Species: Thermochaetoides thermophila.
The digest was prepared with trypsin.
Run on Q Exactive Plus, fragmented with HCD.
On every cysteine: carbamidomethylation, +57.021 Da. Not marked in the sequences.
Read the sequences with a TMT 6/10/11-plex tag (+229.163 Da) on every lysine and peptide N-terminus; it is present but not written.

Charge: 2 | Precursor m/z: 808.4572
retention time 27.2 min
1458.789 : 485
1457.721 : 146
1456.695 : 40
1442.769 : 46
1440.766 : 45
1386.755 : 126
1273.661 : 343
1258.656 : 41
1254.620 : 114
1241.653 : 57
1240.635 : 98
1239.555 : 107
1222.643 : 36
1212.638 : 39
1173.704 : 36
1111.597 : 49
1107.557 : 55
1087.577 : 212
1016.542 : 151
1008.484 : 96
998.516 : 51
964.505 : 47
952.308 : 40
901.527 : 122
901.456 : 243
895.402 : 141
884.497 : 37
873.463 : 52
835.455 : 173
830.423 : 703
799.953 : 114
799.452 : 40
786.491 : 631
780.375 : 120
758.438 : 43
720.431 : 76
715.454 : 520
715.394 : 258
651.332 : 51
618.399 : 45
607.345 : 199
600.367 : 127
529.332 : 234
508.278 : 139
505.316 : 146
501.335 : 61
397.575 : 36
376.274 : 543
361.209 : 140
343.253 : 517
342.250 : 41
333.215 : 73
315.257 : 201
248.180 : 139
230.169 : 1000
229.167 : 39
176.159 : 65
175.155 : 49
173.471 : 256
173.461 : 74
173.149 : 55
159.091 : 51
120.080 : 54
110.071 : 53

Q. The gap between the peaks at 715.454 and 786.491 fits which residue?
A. That is a gap of 71.037, so it matches alanine (A) (residue mass 71.037).

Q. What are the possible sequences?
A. LWADDAPLEK
Match confidence: firm, 99%

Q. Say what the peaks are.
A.
ion	m/z
y1+	376.274
y2+	505.316
y3+	618.399
y4+	715.454
y5+	786.491
y7+	1016.542
y8+	1087.577
y9+	1273.661
b1+	343.253
b2+	529.332
b3+	600.367
b4+	715.394
b5+	830.423
b6+	901.456
b7+	998.516
b8+	1111.597
b9+	1240.635
y6-NH3+	884.497
a1+	315.257
a2+	501.335
a6+	873.463
a9+	1212.638
prec-H2O++	799.452
Imm-W	159.091
intact tag	230.169
Probable second peptide in the scan: MFVLDECDK, charge 2, m/z 807.91; its peaks: b2+ 508.278, b3+ 607.345, y3+ 651.332, b4+ 720.431, y4+ 780.375, b5+ 835.455, y5+ 895.402, y6+ 1008.484, y7+ 1107.557, b8+ 1239.555, y8+ 1254.620